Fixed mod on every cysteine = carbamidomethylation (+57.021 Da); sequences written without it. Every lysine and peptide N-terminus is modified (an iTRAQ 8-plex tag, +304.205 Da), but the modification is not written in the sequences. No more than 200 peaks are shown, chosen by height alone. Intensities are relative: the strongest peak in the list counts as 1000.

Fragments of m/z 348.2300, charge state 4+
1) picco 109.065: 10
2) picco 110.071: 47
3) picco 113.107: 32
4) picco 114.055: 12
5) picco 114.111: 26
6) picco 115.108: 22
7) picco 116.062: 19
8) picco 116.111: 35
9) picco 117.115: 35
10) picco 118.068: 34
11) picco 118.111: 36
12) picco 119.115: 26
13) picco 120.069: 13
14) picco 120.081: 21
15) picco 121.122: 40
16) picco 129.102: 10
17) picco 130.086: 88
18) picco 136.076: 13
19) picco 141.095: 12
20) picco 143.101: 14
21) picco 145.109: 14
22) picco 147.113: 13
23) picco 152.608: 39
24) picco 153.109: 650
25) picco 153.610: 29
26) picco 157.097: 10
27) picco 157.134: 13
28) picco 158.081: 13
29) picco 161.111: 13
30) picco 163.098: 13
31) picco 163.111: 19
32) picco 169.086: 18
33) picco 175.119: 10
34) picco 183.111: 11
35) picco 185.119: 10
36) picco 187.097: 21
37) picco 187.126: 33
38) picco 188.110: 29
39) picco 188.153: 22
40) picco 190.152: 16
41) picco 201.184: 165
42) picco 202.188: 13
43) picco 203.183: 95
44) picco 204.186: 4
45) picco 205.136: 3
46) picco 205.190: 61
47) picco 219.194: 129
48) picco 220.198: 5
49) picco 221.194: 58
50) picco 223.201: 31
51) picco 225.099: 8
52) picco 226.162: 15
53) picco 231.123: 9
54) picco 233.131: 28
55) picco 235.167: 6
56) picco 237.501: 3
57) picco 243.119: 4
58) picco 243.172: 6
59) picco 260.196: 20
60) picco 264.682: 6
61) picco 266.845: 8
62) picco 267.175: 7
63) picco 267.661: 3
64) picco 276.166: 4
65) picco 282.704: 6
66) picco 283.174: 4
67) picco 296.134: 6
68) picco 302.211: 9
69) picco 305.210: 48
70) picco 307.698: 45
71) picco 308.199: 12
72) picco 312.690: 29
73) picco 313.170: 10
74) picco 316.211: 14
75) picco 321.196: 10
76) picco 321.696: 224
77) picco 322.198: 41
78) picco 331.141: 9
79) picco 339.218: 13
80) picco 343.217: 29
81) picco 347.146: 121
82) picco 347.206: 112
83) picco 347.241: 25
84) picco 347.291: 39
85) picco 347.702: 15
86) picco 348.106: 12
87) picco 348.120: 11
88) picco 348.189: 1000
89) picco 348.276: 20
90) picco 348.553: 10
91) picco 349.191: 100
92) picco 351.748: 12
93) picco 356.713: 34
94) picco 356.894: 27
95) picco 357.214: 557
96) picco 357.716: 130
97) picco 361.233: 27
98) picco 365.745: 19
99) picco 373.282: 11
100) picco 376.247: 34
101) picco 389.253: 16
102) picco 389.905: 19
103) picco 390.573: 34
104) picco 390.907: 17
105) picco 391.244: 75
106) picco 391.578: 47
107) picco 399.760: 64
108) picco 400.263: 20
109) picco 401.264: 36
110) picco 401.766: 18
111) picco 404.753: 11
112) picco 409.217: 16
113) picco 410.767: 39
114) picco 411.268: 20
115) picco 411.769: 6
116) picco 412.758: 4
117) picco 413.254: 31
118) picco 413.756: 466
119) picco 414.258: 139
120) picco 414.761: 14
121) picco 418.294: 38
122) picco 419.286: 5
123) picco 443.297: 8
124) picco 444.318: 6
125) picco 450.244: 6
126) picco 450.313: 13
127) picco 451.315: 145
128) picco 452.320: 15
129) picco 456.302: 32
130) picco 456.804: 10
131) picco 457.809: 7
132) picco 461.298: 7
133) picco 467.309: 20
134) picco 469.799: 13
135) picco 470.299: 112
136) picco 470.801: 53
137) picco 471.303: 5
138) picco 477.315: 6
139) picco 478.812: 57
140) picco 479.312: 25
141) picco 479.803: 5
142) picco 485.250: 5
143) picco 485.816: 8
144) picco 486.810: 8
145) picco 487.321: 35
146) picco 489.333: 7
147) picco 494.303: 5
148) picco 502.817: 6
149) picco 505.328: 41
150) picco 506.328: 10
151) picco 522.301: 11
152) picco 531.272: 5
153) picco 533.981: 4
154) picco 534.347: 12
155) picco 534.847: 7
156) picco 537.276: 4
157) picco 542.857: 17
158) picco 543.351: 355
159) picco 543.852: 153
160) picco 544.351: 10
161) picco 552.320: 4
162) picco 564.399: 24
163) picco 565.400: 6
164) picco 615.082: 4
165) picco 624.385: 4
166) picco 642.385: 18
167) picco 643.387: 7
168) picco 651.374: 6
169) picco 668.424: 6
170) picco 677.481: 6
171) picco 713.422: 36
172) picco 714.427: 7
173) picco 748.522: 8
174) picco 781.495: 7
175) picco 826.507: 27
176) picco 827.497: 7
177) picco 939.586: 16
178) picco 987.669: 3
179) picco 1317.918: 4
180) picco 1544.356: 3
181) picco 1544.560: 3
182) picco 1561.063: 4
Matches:
1) LSHALLK [99%]
Elemental formula: C50[13C]14H112N16[15N]2O15; Error: -4.0 ppm; Backbone bonds with an ion: 6 of 6; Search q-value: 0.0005; From protein: Uncharacterized protein (PHATRDRAFT_44662, B7FUU8); Organism: Phaeodactylum tricornutum; Residues the ladder does not order: none
Labelled peaks:
Imm-H	110.071
reporter	113.107
reporter	114.111
reporter	115.108
reporter	116.111
reporter	117.115
reporter	118.111
reporter	119.115
reporter	121.122
y1^2	226.162
y2^2	282.704
int(SHA)	296.134
tag ion	305.210
b3-18^2	312.690
b3^2	321.696
b3^2+i	322.198
b4^2	357.214
b4^2+i	357.716
b5-18^2	404.753
int(SHAL)	409.217
b5^2	413.756
b5^2+i	414.258
b5^2+2i	414.761
b1	418.294
y5^2	443.297
y1	451.315
y1+i	452.320
b6-18^2	461.298
b6^2	470.299
b6^2+i	470.801
b6^2+2i	471.303
y6^2	486.810
b2-18	487.321
b2	505.328
b2+i	506.328
y2	564.399
y2+i	565.400
b3	642.385
b3+i	643.387
y3	677.481
b4	713.422
b4+i	714.427
y4	748.522
b5	826.507
b6	939.586

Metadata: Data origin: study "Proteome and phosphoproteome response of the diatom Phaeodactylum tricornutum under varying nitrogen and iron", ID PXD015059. The sample derives from Phaeodactylum tricornutum. Sample conditions: material: cells. The digest was prepared with trypsin. Tandem mass spectra were obtained on LTQ Orbitrap Velos.